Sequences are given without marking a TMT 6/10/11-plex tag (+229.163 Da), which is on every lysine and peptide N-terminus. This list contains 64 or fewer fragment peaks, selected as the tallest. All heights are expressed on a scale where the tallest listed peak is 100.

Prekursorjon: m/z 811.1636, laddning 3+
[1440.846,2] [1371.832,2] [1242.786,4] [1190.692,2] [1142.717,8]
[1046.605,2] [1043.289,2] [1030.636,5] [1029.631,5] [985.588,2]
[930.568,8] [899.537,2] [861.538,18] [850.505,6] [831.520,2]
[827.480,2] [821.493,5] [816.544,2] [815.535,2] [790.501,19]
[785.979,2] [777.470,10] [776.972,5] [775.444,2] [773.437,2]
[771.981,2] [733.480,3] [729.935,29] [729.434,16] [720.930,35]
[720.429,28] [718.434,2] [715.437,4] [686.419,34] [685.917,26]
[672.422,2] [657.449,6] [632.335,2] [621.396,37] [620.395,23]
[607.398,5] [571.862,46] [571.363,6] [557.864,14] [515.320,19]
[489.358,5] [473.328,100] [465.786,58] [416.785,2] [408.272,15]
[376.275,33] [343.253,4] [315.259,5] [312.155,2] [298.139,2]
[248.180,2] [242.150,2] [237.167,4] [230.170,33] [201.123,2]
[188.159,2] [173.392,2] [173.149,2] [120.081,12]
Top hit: LKDDVLVESIAGLFPK - 0.99
Cleavages seen: 14 of 15
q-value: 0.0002
Species: Drosophila melanogaster
Order taken from the database: K2-D3
Matched peaks: 376.28 [y1+]; 473.33 [y2+]; 237.17 [y2++]; 620.40 [y3+]; 733.48 [y4+]; 790.50 [y5+]; 861.54 [y6+]; 1190.69 [y9+]; 343.25 [b1+]; 815.54 [b3+]; 408.27 [b3++]; 930.57 [b4+]; 465.79 [b4++]; 1029.63 [b5+]; 515.32 [b5++]; 1142.72 [b6+]; 571.86 [b6++]; 621.40 [b7++]; 685.92 [b8++]; 729.43 [b9++]; 785.98 [b10++]; 821.49 [b11++]; 720.43 [b9-H2O++]; 776.97 [b10-H2O++]; 315.26 [a1+]; 201.12 [internal SI]; 242.15 [internal IAG]; 120.08 [immonium F]; 230.17 [cleaved tag]; 686.42 [b8++ 13C]; 720.93 [b9-H2O++ 13C]; 777.47 [b10-H2O++ 13C]; 1030.64 [b5+ 13C]

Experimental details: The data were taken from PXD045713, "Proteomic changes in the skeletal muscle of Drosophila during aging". The sample was obtained from Drosophila melanogaster. Proteins were cut into peptides with trypsin. Setup: Orbitrap Fusion, HCD.